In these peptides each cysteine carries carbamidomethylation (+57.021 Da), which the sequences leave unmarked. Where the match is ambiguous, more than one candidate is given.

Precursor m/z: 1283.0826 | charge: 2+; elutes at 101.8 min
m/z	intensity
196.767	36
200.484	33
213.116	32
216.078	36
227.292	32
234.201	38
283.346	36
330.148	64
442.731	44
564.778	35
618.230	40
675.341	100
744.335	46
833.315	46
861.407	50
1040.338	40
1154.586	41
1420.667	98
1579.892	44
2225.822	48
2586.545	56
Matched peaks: 330.148 -> PMT internal, 618.230 -> b5, 675.341 -> y7, 833.315 -> b7, 861.407 -> y9, 1420.667 -> y15
Possible identities:
1. (ac)-MDPMTQSAQISSSQGLADGQNSAAK, tentative, 60%
2. none of these, tentative, 40%
Measured neutral mass: 2564.151 Da

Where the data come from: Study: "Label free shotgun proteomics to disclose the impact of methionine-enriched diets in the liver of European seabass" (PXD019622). Species of origin: Dicentrarchus labrax. Experimental condition: material: liver; time: 85 days of feeding. Protease used: trypsin. The peptides were measured on Q Exactive.